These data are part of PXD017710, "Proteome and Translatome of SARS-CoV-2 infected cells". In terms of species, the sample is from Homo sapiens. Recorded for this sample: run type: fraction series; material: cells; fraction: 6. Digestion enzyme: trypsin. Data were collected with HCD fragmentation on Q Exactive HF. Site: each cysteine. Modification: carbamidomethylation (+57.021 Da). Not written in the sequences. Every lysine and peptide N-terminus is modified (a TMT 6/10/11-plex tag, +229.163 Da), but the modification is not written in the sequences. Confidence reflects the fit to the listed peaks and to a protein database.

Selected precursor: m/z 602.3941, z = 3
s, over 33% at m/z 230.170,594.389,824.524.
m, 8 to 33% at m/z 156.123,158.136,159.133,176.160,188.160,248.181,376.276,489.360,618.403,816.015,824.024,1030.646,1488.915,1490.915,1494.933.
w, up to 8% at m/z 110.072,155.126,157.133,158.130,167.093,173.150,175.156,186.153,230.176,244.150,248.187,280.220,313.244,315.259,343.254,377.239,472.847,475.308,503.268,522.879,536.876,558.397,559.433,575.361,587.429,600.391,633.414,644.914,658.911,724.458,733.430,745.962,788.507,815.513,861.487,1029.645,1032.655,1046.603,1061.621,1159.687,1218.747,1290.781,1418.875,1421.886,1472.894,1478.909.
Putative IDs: {"KKQDELK": "confident"}
Mods: only the fixed ones; Monoisotopic mass: 1804.1594 Da; Precursor error: +0.6 ppm; Explained intensity: 37%; Cleavages seen: 6 of 6; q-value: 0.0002; From protein: ATP synthase F(0) complex subunit e, mitochondrial (ATP5ME, P56385); Position in protein: 49-55; Precursor neutral mass: 1804.160 Da
Annotated peaks: 376.28 (y1); 489.36 (y2); 618.40 (y3); 733.43 (y4); 861.49 (y5); 1218.75 (y6); 587.43 (b1); 472.85 (b2++); 536.88 (b3++); 594.39 (b4++); 658.91 (b5++); 600.39 (y3-H2O); 559.43 (a1); 230.17 (intact tag)